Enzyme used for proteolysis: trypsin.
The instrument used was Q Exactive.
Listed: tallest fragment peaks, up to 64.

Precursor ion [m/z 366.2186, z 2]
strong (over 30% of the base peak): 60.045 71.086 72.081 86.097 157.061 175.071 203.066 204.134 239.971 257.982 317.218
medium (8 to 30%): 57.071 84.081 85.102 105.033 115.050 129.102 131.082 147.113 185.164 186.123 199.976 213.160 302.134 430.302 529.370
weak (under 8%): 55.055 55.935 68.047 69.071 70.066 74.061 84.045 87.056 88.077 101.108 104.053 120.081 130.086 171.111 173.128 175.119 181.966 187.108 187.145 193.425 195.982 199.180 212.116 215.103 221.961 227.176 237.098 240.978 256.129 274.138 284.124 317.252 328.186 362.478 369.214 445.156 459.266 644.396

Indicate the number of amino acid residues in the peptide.
7 amino acid residues.

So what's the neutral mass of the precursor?
Take the m/z, subtract 1.00728, multiply what remains by 2, and you get 730.423 Da.

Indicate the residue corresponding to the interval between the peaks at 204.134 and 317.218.
The distance between the peaks is 113.084, which fits the residue mass of leucine or isoleucine (L/I), 113.084.

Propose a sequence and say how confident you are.
SDVILGK
Chance of being right: 0.99
Also possible: n/a

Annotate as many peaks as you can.
  60.045 a1
  72.081 imm. V
  84.081 imm. K-NH3
  86.097 imm. L/I
  101.108 imm. K
  129.102 y1-H2O
  130.086 y1-NH3
  147.113 y1
  171.111 int. LG
  175.071 a2
  185.164 int. VI-CO
  186.123 y2-H2O
  187.108 y2-NH3
  199.180 int. IL-CO
  203.066 b2
  204.134 y2
  213.160 int. VI
  215.103 int. DV
  227.176 int. IL
  274.138 a3
  284.124 b3-H2O
  302.134 b3
  317.218 y3
  328.186 int. DVI
  430.302 y4
  529.370 y5
  644.396 y6

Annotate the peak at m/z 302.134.
The peak at m/z 302.134 is b3: the first 3 residues (SDV), charge 1+.

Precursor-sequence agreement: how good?
Theoretical m/z = 366.2185, thus error = +0.2 ppm.